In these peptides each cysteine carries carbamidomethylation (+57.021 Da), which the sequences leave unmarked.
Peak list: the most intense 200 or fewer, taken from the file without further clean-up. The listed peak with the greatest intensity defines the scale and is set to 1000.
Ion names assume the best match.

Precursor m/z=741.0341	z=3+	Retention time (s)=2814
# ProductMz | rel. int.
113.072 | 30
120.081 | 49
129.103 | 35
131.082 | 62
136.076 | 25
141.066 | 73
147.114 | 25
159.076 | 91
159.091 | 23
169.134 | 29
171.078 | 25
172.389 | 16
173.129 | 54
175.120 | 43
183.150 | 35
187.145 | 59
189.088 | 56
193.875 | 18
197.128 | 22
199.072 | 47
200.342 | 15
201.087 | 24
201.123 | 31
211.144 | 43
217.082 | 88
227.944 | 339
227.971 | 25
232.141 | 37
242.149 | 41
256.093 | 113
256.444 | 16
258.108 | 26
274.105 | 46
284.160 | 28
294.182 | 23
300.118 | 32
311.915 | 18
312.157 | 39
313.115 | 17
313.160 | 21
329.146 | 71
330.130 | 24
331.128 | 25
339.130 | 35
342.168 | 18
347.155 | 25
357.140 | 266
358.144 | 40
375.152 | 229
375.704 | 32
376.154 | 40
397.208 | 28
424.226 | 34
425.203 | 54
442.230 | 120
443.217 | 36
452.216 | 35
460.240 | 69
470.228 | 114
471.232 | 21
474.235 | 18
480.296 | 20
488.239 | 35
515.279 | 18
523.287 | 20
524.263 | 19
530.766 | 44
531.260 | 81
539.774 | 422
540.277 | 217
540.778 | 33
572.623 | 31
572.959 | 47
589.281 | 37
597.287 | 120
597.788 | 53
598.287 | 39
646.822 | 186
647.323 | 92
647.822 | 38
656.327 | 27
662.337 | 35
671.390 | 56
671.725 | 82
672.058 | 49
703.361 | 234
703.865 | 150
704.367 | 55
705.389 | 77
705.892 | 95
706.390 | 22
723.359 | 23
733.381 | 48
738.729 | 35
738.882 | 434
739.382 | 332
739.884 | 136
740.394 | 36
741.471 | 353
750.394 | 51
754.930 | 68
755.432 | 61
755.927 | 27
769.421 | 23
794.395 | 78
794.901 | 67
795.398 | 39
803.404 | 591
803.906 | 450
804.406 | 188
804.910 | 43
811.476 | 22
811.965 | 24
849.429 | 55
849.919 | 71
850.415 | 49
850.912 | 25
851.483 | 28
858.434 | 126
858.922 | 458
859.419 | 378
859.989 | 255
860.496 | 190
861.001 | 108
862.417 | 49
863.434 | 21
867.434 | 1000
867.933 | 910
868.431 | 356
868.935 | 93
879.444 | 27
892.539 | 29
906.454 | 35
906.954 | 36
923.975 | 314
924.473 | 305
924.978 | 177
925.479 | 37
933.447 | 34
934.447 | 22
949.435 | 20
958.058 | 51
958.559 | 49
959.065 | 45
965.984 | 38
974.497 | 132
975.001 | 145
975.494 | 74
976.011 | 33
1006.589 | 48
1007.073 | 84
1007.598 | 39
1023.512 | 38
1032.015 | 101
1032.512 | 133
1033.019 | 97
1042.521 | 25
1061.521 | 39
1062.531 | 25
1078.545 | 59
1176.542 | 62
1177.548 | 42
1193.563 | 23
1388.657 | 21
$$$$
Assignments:
175.120	y1
232.141	y2
750.394	y7
375.704	y7++
879.444	y8
1078.545	y10
539.774	y10++
1193.563	y11
597.287	y11++
646.822	y12++
703.361	y13++
738.882	y14++
803.404	y15++
867.434	y16++
923.975	y17++
974.497	y18++
1032.015	y19++
159.076	b2
274.105	b3
375.152	b4
488.239	b5
662.337	y6-NH3
733.381	y7-NH3
862.417	y8-NH3
933.447	y9-NH3
1061.521	y10-NH3
530.766	y10-H2O++
531.260	y10-NH3++
1176.542	y11-NH3
794.395	y15-H2O++
858.434	y16-H2O++
858.922	y16-NH3++
965.984	y18-NH3++
141.066	b2-H2O
256.093	b3-H2O
357.140	b4-H2O
470.228	b5-H2O
131.082	a2
347.155	a4
460.240	a5
189.088	int(TD-CO)
199.072	int(TD-H2O)
201.087	int(EA)
217.082	int(TD)
242.149	int(IQ)
258.108	int(QE)
329.146	int(QEA)
442.230	int(IQEA)
120.081	Imm-F
358.144	b4-H2O 13C
376.154	b4 13C
471.232	b5-H2O 13C
540.277	y10++ 13C
540.778	y10++ 13C2
597.788	y11++ 13C
598.287	y11++ 13C2
647.323	y12++ 13C
647.822	y12++ 13C2
703.865	y13++ 13C
704.367	y13++ 13C2
739.382	y14++ 13C
739.884	y14++ 13C2
794.901	y15-H2O++ 13C
795.398	y15-H2O++ 13C2
803.906	y15++ 13C
804.406	y15++ 13C2
804.910	y15++ 13C3
859.419	y16-NH3++ 13C
867.933	y16++ 13C
868.431	y16++ 13C2
868.935	y16++ 13C3
924.473	y17++ 13C
924.978	y17++ 13C2
925.479	y17++ 13C3
934.447	y9-NH3 13C
975.001	y18++ 13C
975.494	y18++ 13C2
1032.512	y19++ 13C
1033.019	y19++ 13C2
1062.531	y10-NH3 13C
1177.548	y11-NH3 13C
Match: GTDTIQEALVDQAEAFSGRGR 0.99
Monoisotopic mass: 2220.0771 Da
Cleavages seen: 14 of 20
Taxon: Heterocephalus glaber
Precursor neutral mass: 2220.080 Da
Specificity: one end was not made by the enzyme
Order not shown by the fragments: G1-T2, Q12-A13, A15-R19

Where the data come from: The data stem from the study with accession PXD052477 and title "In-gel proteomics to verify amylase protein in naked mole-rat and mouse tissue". Organisms in this study: Mus musculus and Heterocephalus glaber. The digesting enzyme was trypsin. For these measurements the instrument was Orbitrap Exploris 480 and fragmentation was done by HCD.